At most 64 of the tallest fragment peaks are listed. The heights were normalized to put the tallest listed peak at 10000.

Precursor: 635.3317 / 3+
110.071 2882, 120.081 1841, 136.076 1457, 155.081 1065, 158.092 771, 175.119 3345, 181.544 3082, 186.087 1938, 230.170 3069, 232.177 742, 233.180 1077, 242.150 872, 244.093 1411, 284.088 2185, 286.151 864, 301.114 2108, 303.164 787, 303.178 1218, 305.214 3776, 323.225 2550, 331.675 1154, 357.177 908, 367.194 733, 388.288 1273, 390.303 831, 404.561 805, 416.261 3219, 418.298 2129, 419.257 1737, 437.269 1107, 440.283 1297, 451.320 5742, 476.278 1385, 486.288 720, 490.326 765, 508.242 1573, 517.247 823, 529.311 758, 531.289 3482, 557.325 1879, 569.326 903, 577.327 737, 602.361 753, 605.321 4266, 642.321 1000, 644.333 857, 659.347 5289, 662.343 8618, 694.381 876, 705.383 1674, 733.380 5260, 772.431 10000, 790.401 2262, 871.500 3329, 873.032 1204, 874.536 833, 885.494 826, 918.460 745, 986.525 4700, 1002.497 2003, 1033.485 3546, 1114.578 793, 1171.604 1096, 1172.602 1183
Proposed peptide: [+304.2071]-NGEGAGQDVLQDLQR [almost certain]
PTMs: a TMTpro tag on the N-terminus
Monoisotopic mass: 1902.9720 Da
Explained intensity: 62%
Bonds covered: 14 of 14
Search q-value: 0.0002
Organism: Mus musculus
Residues the ladder does not order: none
Annotation:
175.119 → y1
303.178 → y2
416.261 → y3
531.289 → y4
659.347 → y5
772.431 → y6
871.500 → y7
986.525 → y8
1114.578 → y9
1171.604 → y10
419.257 → b1
476.278 → b2
605.321 → b3
662.343 → b4
733.380 → b5
790.401 → b6
918.460 → b7
1033.485 → b8
158.092 → y1-NH3
286.151 → y2-NH3
642.321 → y5-NH3
644.333 → b4-H2O
577.327 → a3
705.383 → a5
186.087 → int. GQ
242.150 → int. LQ
244.093 → int. QD
301.114 → int. GQD
357.177 → int. LQD
305.214 → tag ion
1172.602 → y10 iso1

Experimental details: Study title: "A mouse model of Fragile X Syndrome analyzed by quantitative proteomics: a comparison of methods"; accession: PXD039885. Biological source: Mus musculus. Sample conditions: material: cerebellum; tmt mix: wild type and Fmr1 knockout. Protease for the digest: trypsin. Fragmentation: HCD; instrument: Orbitrap Eclipse.